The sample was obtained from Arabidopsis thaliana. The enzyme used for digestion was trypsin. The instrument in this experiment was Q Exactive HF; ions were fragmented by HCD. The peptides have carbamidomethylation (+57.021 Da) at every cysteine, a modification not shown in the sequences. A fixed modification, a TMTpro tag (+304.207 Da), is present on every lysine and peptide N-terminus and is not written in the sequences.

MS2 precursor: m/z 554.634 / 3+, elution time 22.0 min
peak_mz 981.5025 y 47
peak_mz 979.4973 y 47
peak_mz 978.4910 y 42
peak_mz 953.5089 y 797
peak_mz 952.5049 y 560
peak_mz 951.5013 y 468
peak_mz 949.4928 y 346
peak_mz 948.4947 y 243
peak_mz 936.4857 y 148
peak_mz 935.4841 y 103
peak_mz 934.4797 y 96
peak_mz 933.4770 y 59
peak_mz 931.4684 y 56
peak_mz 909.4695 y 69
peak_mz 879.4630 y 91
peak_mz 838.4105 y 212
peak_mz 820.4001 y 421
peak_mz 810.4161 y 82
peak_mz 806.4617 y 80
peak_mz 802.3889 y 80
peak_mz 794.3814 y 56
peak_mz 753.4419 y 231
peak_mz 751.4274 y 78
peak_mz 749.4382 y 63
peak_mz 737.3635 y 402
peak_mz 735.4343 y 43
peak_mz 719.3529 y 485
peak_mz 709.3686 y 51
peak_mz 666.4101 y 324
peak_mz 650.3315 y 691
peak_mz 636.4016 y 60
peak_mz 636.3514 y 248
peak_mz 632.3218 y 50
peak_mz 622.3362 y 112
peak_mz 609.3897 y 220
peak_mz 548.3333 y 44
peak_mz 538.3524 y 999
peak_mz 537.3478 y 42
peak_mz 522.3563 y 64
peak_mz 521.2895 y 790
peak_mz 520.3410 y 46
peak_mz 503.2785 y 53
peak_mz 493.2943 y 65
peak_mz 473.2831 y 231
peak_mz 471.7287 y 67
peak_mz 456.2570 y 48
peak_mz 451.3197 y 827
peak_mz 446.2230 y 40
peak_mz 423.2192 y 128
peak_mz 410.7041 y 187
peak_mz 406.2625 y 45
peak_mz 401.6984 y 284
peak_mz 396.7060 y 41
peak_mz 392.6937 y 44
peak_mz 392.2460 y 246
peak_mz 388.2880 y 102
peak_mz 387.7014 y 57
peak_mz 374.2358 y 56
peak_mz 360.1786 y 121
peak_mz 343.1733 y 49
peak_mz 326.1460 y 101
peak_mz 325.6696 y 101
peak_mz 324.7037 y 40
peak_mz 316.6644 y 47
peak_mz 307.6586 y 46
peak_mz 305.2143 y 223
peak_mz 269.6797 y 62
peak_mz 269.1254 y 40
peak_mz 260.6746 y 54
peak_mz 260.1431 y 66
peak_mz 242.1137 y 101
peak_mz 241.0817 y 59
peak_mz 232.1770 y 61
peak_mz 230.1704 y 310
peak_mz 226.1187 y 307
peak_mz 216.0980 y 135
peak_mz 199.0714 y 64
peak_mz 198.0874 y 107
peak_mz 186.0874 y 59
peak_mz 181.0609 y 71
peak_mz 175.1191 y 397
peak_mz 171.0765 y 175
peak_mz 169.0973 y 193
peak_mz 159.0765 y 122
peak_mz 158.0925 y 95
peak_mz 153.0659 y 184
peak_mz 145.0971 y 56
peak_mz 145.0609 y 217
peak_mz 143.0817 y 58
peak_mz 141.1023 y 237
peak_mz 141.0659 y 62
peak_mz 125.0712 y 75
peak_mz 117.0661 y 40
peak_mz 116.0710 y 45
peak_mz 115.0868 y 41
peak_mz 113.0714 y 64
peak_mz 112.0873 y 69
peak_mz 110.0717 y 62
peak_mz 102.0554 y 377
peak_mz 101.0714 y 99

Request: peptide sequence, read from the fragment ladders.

The precursor m/z of 554.634 at charge 3+ translates to a neutral mass of 1660.880 Da.

y-ion ladder, read starting at the C-terminus, from H2O plus a proton (19.018):
y1 451.3197: +432.3019 = K(+304.21)
y2 538.3524: +87.0327 = S
y3 609.3897: +71.0373 = A
y4 666.4101: +57.0204 = G
y5 753.4419: +87.0318 = S
Delta mass, final y ion to intact peptide (MH+): 908.45 = a gap of unknown composition

b series | from N-terminus | start H+ (1.007):
b1 392.2460: +391.2387 = S with the terminal +304.21
b2 521.2895: +129.0435 = E
b3 650.3315: +129.0420 = E
b4 737.3635: +87.0320 = S
b5 838.4105: +101.0470 = T

Between the cleavages of b 838.4105 and y 753.4419, by the precursor mass: 71.04 = A

Match = SEESTASGASK, mass (calc.) = 1660.876 Da.

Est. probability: 99%
Peak assignments:
451.3197  y1
538.3524  y2
269.6797  y2++
609.3897  y3
666.4101  y4
753.4419  y5
392.2460  b1
521.2895  b2
650.3315  b3
737.3635  b4
838.4105  b5
520.3410  y2-H2O
260.6746  y2-H2O++
324.7037  y4-H2O++
735.4343  y5-H2O
806.4617  y6-H2O
503.2785  b2-H2O
632.3218  b3-H2O
719.3529  b4-H2O
820.4001  b5-H2O
493.2943  a2
622.3362  a3
709.3686  a4
810.4161  a5
198.0874  int. ASG-H2O
216.0980  int. ASG
102.0554  immonium E
305.2143  intact tag